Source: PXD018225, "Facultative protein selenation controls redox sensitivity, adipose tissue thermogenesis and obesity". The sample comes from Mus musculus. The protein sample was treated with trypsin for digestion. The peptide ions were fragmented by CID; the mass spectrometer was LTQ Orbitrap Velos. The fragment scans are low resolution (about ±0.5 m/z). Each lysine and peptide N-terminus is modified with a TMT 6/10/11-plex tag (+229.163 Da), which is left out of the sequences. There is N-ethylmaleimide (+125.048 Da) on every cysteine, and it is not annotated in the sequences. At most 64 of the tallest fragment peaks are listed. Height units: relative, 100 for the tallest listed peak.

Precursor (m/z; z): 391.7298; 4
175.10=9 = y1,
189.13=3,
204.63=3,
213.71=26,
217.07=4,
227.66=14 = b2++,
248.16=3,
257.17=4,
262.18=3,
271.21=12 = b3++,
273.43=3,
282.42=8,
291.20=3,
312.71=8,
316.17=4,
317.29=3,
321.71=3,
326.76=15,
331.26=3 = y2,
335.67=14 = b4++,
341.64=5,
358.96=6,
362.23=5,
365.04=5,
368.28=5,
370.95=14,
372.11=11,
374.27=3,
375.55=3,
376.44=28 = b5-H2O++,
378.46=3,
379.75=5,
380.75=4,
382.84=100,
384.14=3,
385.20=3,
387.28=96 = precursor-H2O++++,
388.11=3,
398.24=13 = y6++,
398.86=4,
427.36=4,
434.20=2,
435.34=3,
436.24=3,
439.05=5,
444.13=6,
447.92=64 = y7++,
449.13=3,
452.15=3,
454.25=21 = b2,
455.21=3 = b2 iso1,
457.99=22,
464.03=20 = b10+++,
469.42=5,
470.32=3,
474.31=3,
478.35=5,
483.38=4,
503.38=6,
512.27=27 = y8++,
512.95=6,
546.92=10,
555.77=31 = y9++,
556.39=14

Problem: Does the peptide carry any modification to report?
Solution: None.

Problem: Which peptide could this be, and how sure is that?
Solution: SHSEVITHLRR, 99%